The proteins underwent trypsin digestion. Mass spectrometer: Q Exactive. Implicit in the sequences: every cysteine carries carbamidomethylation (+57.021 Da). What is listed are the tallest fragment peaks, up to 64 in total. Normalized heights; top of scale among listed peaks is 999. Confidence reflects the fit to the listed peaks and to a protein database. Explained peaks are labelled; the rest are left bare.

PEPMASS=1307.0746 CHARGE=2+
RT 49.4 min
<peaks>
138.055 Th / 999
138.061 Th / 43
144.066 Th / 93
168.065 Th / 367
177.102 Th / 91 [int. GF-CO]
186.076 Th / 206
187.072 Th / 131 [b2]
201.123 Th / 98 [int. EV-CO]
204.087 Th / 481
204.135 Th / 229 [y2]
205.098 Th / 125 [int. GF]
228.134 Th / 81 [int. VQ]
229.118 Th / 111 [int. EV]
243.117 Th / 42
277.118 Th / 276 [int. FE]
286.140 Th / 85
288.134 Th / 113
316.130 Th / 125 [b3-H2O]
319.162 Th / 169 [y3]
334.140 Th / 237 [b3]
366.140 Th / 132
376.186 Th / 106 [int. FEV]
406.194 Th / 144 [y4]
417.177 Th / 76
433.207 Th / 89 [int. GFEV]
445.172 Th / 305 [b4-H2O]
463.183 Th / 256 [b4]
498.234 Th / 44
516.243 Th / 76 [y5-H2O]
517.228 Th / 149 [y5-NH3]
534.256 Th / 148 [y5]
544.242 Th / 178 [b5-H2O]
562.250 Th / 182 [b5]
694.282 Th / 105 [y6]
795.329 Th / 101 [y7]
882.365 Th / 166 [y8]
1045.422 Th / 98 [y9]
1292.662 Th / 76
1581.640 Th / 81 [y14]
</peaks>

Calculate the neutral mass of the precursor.
From (m/z − 1.00728) × 2 we get 2612.135 Da.

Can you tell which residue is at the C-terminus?
Residue: lysine (K).

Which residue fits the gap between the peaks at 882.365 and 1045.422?
Difference 163.057, in line with tyrosine (Y) (residue mass 163.063).

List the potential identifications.
EGFEVVQGSVSSTNFYSTCQSN(+0.98)GK
Est. probability: 99%

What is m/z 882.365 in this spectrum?
That's y8 at m/z 882.365, in other words the last 8 residues (STCQSNGK), charge 1+.

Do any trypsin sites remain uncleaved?
Missed sites: 0.